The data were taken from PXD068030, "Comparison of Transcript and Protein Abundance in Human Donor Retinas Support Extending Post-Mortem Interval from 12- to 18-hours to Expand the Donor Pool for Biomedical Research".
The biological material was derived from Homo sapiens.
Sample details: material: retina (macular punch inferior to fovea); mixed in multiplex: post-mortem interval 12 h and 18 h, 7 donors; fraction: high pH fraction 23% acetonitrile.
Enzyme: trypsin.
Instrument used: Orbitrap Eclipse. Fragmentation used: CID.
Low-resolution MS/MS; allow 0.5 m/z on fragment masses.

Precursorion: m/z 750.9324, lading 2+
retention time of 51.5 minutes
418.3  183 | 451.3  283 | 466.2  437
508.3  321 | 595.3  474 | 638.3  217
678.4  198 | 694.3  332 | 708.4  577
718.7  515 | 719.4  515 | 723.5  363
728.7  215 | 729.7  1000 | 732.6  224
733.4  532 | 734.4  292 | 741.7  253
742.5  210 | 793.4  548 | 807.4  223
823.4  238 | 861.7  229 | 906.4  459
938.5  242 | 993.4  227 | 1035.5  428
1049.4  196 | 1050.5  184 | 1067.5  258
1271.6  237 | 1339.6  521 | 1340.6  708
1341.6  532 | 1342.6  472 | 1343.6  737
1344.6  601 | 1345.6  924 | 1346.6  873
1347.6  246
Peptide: [TMTpro]-EEMVLSGK[TMTpro] (prob. 0.99)
Calculated mass: 1499.8515 Da | Matched intensity: 26% | Bond coverage: 7 of 7 | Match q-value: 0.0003 | From protein: Actin-related protein 6 (ACTR6, Q9GZN1) | Residues: 253-260 | Species: Homo sapiens | Neutral mass: 1499.850 Da | Residues the ladder does not order: none
Assigned peaks:
451.3 → y1
508.3 → y2
595.3 → y3
694.3 → b3
708.4 → y4
741.7 → precursor-H2O^2+
793.4 → b4
807.4 → y5
906.4 → b5
938.5 → y6
993.4 → b6
1067.5 → y7